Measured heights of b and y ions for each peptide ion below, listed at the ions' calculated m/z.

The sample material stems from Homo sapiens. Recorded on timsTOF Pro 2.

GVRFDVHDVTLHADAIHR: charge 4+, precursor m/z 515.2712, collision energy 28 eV
306.167 227 y5++
313.198 347 b3
406.214 163 b7++
410.215 205 y7++
425.262 262 y3
460.267 248 b4
463.728 652 b8++
496.299 85 y4
513.262 319 b9++
563.786 666 b10++
566.815 248 y10++
575.294 999 b5
611.326 198 y5
620.328 319 b11++
624.328 163 y11++
674.362 177 b6
682.363 517 y6
692.858 163 y12++
819.422 213 y7
1033.554 149 y9

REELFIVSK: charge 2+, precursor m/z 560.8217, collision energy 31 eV
234.145 90 y2
333.213 115 y3
415.194 77 b3
446.297 19 y4
528.278 440 b4
593.366 19 y5
675.346 999 b5
706.450 71 y6
788.430 481 b6
887.499 231 b7
964.535 94 y8
974.531 163 b8

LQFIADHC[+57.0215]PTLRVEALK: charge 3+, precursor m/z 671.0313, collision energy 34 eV
242.150 653 b2
331.234 467 y3
389.218 491 b3
460.277 89 y4
513.819 475 y9++
573.340 500 b5
592.282 999 b10++
593.834 459 y10++
662.364 387 y11++
688.366 177 b6
715.446 370 y6
719.877 467 y12++
755.396 709 y13++
811.938 637 y14++
840.930 274 b14++
876.448 451 b15++
885.472 660 y15++
929.578 250 y8
949.501 81 y16++
1026.631 97 y9
1186.661 330 y10
1323.720 81 y11
1438.747 81 y12
1509.784 169 y13

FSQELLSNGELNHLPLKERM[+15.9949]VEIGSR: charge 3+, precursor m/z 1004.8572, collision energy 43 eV
363.166 903 b3
610.824 999 y10++
667.366 988 y11++
840.423 436 b15++
840.964 170 y14++
896.965 680 b16++
897.986 765 y15++
1220.642 266 y10
1333.726 276 y11
1430.778 266 y12
1679.839 298 b15

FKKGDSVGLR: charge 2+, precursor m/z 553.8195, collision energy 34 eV
345.224 999 y3
531.325 388 y5
646.352 149 y6
663.346 313 b6
703.373 731 y7
819.436 835 b8
831.468 760 y8